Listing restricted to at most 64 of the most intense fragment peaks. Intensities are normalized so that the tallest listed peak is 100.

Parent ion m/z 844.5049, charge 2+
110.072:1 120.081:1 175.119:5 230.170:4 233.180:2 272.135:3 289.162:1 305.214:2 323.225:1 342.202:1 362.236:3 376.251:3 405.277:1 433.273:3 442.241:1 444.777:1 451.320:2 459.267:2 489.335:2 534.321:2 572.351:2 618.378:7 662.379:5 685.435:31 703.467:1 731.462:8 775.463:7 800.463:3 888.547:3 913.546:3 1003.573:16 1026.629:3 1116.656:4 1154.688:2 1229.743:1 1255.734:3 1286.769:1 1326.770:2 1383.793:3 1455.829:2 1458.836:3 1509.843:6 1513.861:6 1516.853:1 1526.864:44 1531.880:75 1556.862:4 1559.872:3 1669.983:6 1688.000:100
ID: [TMTpro]-GATQLLDLLGLNR
Confidence in the match: very high
Chemical formula: C68[13C]7H131N19[15N]2O22; Precursor mass error: -0.0 ppm; Intensity explained: 53%; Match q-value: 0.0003; Species: Python bivittatus
Fragment matches:
110.072 1 unassigned
120.081 1 unassigned
175.119 5 y1
230.170 4 unassigned
233.180 2 unassigned
272.135 3 y2-NH3
289.162 1 y2
305.214 2 intact tag
323.225 1 unassigned
342.202 1 int(LLD)
362.236 3 b1
376.251 3 unassigned
405.277 1 a2
433.273 3 b2
442.241 1 y4-NH3
444.777 1 unassigned
451.320 2 unassigned
459.267 2 y4
489.335 2 unassigned
534.321 2 b3
572.351 2 y5
618.378 7 unassigned
662.379 5 b4
685.435 31 y6
703.467 1 unassigned
731.462 8 unassigned
775.463 7 b5
800.463 3 y7
888.547 3 b6
913.546 3 y8
1003.573 16 b7
1026.629 3 y9
1116.656 4 b8
1154.688 2 y10
1229.743 1 b9
1255.734 3 y11
1286.769 1 b10
1326.770 2 y12
1383.793 3 unassigned
1455.829 2 unassigned
1458.836 3 unassigned
1509.843 6 unassigned
1513.861 6 unassigned
1516.853 1 unassigned
1526.864 44 unassigned
1531.880 75 unassigned
1556.862 4 unassigned
1559.872 3 unassigned
1669.983 6 unassigned
1688.000 100 precursor

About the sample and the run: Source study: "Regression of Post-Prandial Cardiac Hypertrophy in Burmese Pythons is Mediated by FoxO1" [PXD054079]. Biological source: Python bivittatus. Experimental condition: material: heart ventricle tissue; mixed: pooled feeding timepoints (TMT multiplex). Digestion of the proteins employed trypsin. MS used: Q Exactive HF-X. Fragment peaks have been charge-reduced to 1+ wherever their charge could be determined.